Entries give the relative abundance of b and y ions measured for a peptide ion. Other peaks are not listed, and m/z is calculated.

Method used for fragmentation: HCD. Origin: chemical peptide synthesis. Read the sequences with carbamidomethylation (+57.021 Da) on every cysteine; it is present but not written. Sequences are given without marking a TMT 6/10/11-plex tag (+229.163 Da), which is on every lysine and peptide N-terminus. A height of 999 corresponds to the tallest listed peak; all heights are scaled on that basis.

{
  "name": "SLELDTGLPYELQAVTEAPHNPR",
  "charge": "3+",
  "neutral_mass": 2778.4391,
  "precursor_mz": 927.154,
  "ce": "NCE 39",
  "mz_array": [175.119,272.172,317.202,386.215,430.286,523.274,559.329,620.326,672.413,691.363,787.440,820.406,888.488,921.454,945.509,1020.522,1058.593,1091.559,1219.618,1318.709,1332.702,1447.752,1461.745,1721.861],
  "intensity_array": [50,150,30,80,130,40,210,370,200,350,330,190,120,420,959,330,999,340,160,40,120,40,40,40],
  "ion": ["y1","y2","b1","y3","b2","y4","b3","y5","b4","y6","b5","y7","b6","y8","b7","y9","b8","y10","y11","b10","y12","b11","y13","y15"]
}

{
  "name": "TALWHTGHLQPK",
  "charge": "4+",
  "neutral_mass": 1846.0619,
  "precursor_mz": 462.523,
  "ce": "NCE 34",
  "mz_array": [237.168,331.218,376.276,378.540,402.255,419.742,458.921,470.266,473.328,498.777,505.303,515.339,567.306,573.833,601.387,623.848,687.878,701.418,714.471,838.477,939.525,996.546],
  "intensity_array": [120,20,230,50,170,50,20,30,999,70,120,300,370,50,30,90,30,100,30,50,20,30],
  "ion": ["y2²⁺","b1","y1","b8³⁺","b2","b5²⁺","b10³⁺","b6²⁺","y2","b7²⁺","y7²⁺","b3","b8²⁺","y8²⁺","y3","b9²⁺","b10²⁺","b4","y4","b5","b6","b7"]
}

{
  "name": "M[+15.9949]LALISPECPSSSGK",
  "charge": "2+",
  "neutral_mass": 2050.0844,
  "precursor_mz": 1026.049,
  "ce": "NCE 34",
  "mz_array": [376.276,377.206,433.297,490.290,520.329,561.327,607.361,674.411,787.495,791.446,874.527,951.477,1080.519,1177.572,1264.604,1377.688,1490.772],
  "intensity_array": [428,392,428,285,392,571,285,678,392,999,250,464,71,892,714,178,107],
  "ion": ["y1","b1","y2","b2","y3","b3","y4","b4","b5","y6","b6","y7","y8","y9","y10","y11","y12"]
}

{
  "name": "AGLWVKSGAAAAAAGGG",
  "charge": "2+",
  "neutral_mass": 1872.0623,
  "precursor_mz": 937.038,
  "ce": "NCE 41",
  "mz_array": [133.061,190.082,261.119,301.207,332.156,358.229,471.313,629.390,657.392,664.908,700.427,735.945,756.461,771.464,806.982,842.501,871.012,1113.719,1117.616,1200.750,1257.772,1328.809,1399.846,1541.920],
  "intensity_array": [90,110,50,280,20,370,589,579,500,829,999,879,270,420,140,20,10,50,30,20,30,30,20,10],
  "ion": ["y2","y3","y4","b1","y5","b2","b3","b8²⁺","b4","b9²⁺","b10²⁺","b11²⁺","b5","b12²⁺","b13²⁺","b14²⁺","b15²⁺","b6","y12","b7","b8","b9","b10","b12"]
}

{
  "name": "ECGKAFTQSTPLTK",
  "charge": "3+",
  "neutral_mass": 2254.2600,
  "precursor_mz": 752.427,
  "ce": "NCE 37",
  "mz_array": [344.234,359.213,376.276,394.758,467.265,477.323,502.784,519.243,576.318,590.407,626.842,687.460,690.871,734.387,784.911,788.508,833.437,840.508,869.019,875.540,889.979,933.523,940.503,949.034,1003.599,1004.560,1104.646,1151.628,1251.715,1252.676,1322.752,1380.735,1467.767,1568.814],
  "intensity_array": [70,120,250,10,90,290,140,40,230,120,190,999,370,370,380,140,10,10,40,190,70,40,50,90,80,90,100,50,60,50,40,40,30,50],
  "ion": ["y4²⁺","b1","y1","y5²⁺","b4²⁺","y2","b5²⁺","b2","b6²⁺","y3","b7²⁺","y4","b8²⁺","b9²⁺","b10²⁺","y5","b11²⁺","y11²⁺","y12²⁺","y6","b12²⁺","b4","b13²⁺","y13²⁺","y7","b5","y8","b6","y9","b7","y10","b8","b9","b10"]
}

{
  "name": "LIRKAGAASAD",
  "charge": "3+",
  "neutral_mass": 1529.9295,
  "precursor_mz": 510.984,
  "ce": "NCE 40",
  "mz_array": [134.045,205.082,292.114,306.723,343.254,363.151,456.338,485.352,549.382,584.900,594.849,620.419,663.935,699.453,919.505],
  "intensity_array": [999,807,106,128,361,43,170,64,213,722,149,807,977,85,64],
  "ion": ["y1","y2","y3","b3²⁺","b1","y4","b2","b4²⁺","b6²⁺","b7²⁺","y10²⁺","b8²⁺","b9²⁺","b10²⁺","y8"]
}

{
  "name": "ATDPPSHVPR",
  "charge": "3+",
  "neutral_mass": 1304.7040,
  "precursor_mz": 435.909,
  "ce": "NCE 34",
  "mz_array": [175.119,254.653,272.172,298.169,301.207,346.696,371.240,395.222,402.255,508.299,517.282,595.331,614.335,692.384,798.419],
  "intensity_array": [80,100,90,60,30,350,80,739,50,90,999,180,60,270,10],
  "ion": ["y1","y4²⁺","y2","y5²⁺","b1","y6²⁺","y3","y7²⁺","b2","y4","b3","y5","b4","y6","b6"]
}

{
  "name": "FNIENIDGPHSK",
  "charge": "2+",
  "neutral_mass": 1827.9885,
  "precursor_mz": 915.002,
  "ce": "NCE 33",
  "mz_array": [376.276,377.239,463.308,491.282,600.367,604.366,669.864,683.851,697.419,733.408,754.441,847.451,869.468,960.535,982.552,1075.562,1096.595,1132.584,1225.637,1338.721,1366.695,1452.764,1453.727],
  "intensity_array": [143,143,262,214,95,143,48,24,143,190,999,166,190,119,48,619,95,71,95,48,48,48,48],
  "ion": ["y1","b1","y2","b2","y3","b3","y10²⁺","b10²⁺","y4","b4","y5","b5","y6","b6","y7","b7","y8","b8","y9","y10","b10","y11","b11"]
}

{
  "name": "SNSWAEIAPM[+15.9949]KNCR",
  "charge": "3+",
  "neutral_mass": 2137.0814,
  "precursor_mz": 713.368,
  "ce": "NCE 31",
  "mz_array": [175.119,317.202,335.150,403.729,431.245,449.193,518.277,525.773,561.292,617.833,704.357,775.394,810.913,845.455,854.429,902.477,904.436,911.451,953.486,982.492,1017.520,1050.539,1088.557,1121.576],
  "intensity_array": [696,182,30,76,106,45,197,151,91,197,257,303,30,30,30,45,999,166,76,878,212,197,288,91],
  "ion": ["y1","b1","y2","y4²⁺","b2","y3","b3","y6²⁺","y7²⁺","y8²⁺","b4","b5","y11²⁺","b11²⁺","y12²⁺","b12²⁺","b6","y13²⁺","y5","b13²⁺","b7","y6","b8","y7"]
}